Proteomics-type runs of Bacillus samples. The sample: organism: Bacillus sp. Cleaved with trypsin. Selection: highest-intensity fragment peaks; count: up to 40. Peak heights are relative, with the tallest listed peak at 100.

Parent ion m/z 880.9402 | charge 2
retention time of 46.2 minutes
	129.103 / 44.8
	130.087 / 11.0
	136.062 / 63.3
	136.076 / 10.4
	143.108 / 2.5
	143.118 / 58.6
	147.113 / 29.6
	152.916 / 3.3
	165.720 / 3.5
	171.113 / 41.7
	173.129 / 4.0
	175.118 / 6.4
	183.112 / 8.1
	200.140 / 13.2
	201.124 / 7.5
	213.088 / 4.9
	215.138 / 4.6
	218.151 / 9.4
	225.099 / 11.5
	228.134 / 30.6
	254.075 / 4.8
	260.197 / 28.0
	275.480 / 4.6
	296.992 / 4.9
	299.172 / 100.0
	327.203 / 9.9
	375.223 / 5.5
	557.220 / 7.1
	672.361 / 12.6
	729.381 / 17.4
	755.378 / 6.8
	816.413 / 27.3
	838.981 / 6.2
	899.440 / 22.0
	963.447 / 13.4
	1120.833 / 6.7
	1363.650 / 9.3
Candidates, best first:
- GIQVGTEIM[+15.9949]SGPEADIK (prob. 99%)
Modified residues: oxidation on M9 | Molecular formula: C74H125N19O28S | Theoretical neutral mass: 1759.8662 Da | Share of listed intensity explained: 68% | Bond coverage: 10 of 16 | Residues the ladder does not order: G1-I2, G5-I8, P12-A14
Annotated peaks: 129.103 is y1-H2O, 130.087 is y1-NH3, 143.118 is a2, 147.113 is y1, 171.113 is b2, 200.140 is internal QV-CO, 228.134 is internal QV, 260.197 is y2, 299.172 is b3, 375.223 is y3, 672.361 is y6, 729.381 is y7, 816.413 is y8, 963.447 is y9, 1363.650 is y13